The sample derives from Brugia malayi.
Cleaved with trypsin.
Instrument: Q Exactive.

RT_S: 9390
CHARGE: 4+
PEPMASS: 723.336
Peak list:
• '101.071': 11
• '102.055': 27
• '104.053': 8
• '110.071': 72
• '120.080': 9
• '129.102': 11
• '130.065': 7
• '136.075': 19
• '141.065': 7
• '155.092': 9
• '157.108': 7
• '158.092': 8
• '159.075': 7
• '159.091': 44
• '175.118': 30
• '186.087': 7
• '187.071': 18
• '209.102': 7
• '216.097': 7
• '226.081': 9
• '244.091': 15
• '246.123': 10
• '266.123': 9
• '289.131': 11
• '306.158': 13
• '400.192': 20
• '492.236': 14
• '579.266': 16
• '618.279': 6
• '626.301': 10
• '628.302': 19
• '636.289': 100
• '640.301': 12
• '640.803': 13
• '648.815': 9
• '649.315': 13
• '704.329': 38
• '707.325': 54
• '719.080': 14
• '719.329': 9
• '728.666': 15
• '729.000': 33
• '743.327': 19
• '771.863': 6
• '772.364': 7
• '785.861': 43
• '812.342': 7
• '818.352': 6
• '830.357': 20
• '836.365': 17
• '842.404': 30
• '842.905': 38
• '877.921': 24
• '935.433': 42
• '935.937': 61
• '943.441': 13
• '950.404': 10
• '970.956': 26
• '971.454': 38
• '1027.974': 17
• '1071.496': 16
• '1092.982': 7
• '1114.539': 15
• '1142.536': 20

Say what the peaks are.
175.118 (y1) | 306.158 (y2) | 492.236 (y3) | 579.266 (y4) | 636.289 (y5) | 707.325 (y6) | 836.365 (y7) | 950.404 (y8) | 400.192 (b3) | 628.302 (b5) | 743.327 (b6) | 830.357 (b7) | 943.441 (b8) | 1071.496 (b9) | 1142.536 (b10) | 640.301 (b11^2+) | 704.329 (b12^2+) | 785.861 (b13^2+) | 842.404 (b14^2+) | 877.921 (b15^2+) | 935.433 (b16^2+) | 970.956 (b17^2+) | 1027.974 (b18^2+) | 728.666 (b19^3+) | 157.108 (y1-H2O) | 158.092 (y1-NH3) | 289.131 (y2-NH3) | 618.279 (y5-H2O) | 818.352 (y7-H2O) | 812.342 (b7-H2O) | 1114.539 (a10) | 719.080 (precursor-NH3^4+) | 159.075 (AD-CO internal) | 186.087 (AN internal) | 187.071 (AD internal) | 209.102 (AH internal) | 216.097 (AGS internal) | 244.091 (QD internal) | 266.123 (HQ internal) | 101.071 (imm Q) | 102.055 (imm E) | 104.053 (imm M) | 110.071 (imm H) | 136.075 (imm Y) | 159.091 (imm W) | 640.803 (b11^2+ isotope) | 719.329 (precursor-NH3^4+ isotope) | 729.000 (b19^3+ isotope) | 842.905 (b14^2+ isotope) | 935.937 (b16^2+ isotope) | 971.454 (b17^2+ isotope)

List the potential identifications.
RQDLDDSLQAHQYLADANEAGSWMR, 99%